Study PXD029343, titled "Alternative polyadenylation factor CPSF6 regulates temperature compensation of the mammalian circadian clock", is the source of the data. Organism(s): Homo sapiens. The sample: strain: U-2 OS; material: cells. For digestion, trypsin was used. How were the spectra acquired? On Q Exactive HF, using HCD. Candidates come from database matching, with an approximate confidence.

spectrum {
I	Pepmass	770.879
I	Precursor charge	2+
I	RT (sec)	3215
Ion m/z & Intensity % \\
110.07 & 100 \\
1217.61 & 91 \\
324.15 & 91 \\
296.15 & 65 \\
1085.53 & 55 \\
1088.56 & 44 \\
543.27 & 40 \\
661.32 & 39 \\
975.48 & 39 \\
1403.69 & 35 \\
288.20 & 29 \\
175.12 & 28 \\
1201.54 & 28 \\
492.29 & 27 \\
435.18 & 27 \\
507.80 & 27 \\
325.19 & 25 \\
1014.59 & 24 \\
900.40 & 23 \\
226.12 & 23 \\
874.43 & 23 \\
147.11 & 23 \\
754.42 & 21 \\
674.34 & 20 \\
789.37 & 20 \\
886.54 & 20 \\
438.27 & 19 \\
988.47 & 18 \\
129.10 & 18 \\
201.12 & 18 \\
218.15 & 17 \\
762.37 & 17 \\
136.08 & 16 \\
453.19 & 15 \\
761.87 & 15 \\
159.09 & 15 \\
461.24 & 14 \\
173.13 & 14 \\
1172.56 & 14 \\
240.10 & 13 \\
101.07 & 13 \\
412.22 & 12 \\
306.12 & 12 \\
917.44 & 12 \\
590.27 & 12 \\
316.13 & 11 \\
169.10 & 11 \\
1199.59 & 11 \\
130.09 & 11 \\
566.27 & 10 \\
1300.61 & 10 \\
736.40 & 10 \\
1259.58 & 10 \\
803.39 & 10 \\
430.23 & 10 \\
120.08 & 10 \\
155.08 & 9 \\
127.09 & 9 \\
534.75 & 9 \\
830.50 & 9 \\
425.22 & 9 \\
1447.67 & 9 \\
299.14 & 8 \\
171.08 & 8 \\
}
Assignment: HWELTAEGEEIAR - near certain, 99%
Intensity explained: 46%
Cleavages seen: 8 of 12
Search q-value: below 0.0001
Source protein: Phenylalanine--tRNA ligase alpha subunit (FARSA, Q9Y285)
Protein positions: 60-72
Fragment ions: 110.07 is imm H, 159.09 is imm W, 175.12 is y1, 296.15 is a2, 316.13 is internal WE, 324.15 is b2, 435.18 is b3-H2O, 453.19 is b3, 566.27 is b4, 674.34 is y6, 761.87 is precursor-H2O++, 762.37 is precursor-H2O++ isotope, 803.39 is y7, 874.43 is y8, 975.48 is y9, 1088.56 is y10, 1199.59 is y11-H2O, 1217.61 is y11, 1403.69 is y12